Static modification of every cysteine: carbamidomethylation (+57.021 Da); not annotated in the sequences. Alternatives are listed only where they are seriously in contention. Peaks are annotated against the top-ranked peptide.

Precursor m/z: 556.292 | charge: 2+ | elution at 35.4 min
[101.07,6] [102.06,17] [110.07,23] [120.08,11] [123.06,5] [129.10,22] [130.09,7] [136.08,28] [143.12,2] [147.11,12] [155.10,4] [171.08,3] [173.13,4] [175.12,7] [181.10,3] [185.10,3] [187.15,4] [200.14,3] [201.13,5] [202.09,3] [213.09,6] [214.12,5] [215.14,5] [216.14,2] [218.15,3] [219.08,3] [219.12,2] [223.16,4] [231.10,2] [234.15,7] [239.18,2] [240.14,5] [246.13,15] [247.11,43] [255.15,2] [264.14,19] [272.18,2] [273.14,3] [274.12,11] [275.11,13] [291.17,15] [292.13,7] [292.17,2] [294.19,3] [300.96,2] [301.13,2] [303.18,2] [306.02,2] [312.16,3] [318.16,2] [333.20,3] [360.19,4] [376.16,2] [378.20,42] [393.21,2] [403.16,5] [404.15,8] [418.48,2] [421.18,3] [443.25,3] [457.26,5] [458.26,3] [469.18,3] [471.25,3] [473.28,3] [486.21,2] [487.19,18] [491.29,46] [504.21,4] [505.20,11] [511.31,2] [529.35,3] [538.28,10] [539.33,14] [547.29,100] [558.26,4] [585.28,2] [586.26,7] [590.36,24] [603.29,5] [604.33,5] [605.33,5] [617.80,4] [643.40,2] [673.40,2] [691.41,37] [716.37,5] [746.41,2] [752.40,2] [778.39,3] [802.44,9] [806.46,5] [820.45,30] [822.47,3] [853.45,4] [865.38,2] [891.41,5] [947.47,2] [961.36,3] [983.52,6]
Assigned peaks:
147.11  y1
234.15  y2
291.17  y3
378.20  y4
491.29  y5
590.36  y6
691.41  y7
820.45  y8
983.52  y9
292.13  b2
421.18  b3
129.10  y1-H2O
130.09  y1-NH3
216.14  y2-H2O
360.19  y4-H2O
473.28  y5-H2O
673.40  y7-H2O
802.44  y8-H2O
274.12  b2-H2O
275.11  b2-NH3
403.16  b3-H2O
404.15  b3-NH3
504.21  b4-H2O
505.20  b4-NH3
603.29  b5-H2O
716.37  b6-H2O
947.47  b9-H2O
101.07  a1
264.14  a2
547.29  precursor-H2O++
173.13  int. TV-CO
201.13  int. TV
213.09  int. ET-H2O
231.10  int. ET
102.06  imm(E)
136.08  imm(Y)
First choice: QYETVLSGSK - very strong
Modified residues: none; Chemical formula: C48H78N12O18; Monoisotopic mass: 1110.5557 Da; Matched intensity: 62%; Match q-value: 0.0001; Protein match: Penicillin-binding protein 2 (RAK27_06290, A0AAW9K055); Taxon: Carnobacterium maltaromaticum; Measured neutral mass: 1110.569 Da

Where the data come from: Sample details: material: bacterial cells; medium: meat simulation medium; time: exponential growth phase. Proteins were digested with trypsin. Mass spectrometer Q Exactive HF-X, fragmentation HCD.